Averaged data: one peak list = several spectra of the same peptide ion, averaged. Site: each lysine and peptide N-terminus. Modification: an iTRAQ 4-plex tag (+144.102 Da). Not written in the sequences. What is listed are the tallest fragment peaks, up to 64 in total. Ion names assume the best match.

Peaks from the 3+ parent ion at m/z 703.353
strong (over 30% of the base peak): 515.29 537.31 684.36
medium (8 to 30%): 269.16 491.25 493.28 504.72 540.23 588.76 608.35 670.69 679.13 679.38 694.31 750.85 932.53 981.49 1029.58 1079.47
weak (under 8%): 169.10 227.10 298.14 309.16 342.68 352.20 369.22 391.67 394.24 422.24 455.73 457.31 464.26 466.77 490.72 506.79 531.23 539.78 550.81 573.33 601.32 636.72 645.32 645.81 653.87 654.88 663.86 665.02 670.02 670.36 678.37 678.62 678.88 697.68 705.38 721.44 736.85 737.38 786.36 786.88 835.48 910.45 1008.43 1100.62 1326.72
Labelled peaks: y3 +PPR (369.22) | y5 +PA (537.31) | y5++ (269.16) | y6 +A (608.35) | y7 +L (721.44) | y8 +N (835.48) | y9 +P (932.53) | y9++ (466.77) | y10 +P (1029.58) | y10++ (515.29) | y11 +A (1100.62) | y11++ (550.81) | y13 +PE (1326.72) | y13++ (663.86) | b3 +ATF (464.26) | b4 +H (601.32) | b5++ +T[Phospho] (391.67) | b7 +PE (1008.43) | b7++ (504.72) | b8 +A (1079.47) | b8++ (540.23) | b9++ +P (588.76) | b11++ +PN (694.31) | b12++ +L (750.85) | b13++ +A (786.36) | y3-NH3 (352.20) | y10-NH3++ (506.79) | y14-H3PO4++ (705.38) | b5-H3PO4 (684.36) | b5-H3PO4++ (342.68) | b7-H3PO4 (910.45) | b7-H3PO4++ (455.73) | b8-H3PO4 (981.49) | b8-H3PO4++ (491.25) | b8-H2O++ (531.23) | b9-H3PO4++ (539.78) | b11-H3PO4++ (645.32) | b13-H3PO4++ (737.38) | a4 (573.33) | parent-H3PO4+++ (670.69) | parent-NH3+++ (697.68) | int(AP) (169.10) | int(PE) (227.10) | int(PEA) (298.14) | int(PPN) (309.16) | int(PPNL) (422.24) | int(PPNLA) (493.28) | b11-H3PO4++ isotope (645.81) | b13++ isotope (786.88)
Proposed sequence: ATFHT[Phospho]PEAPPNLAPAPPR
Reliability: 0.99
Monoisotopic mass: 2107.0374 Da | Bonds covered: 11 of 17 | Taxon: Mus musculus | Stretches of unproven order: A1-F3, P6-E7, P14-A15, P16-R18

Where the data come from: The sample was taken from Mus musculus. Fragment ions were generated by HCD.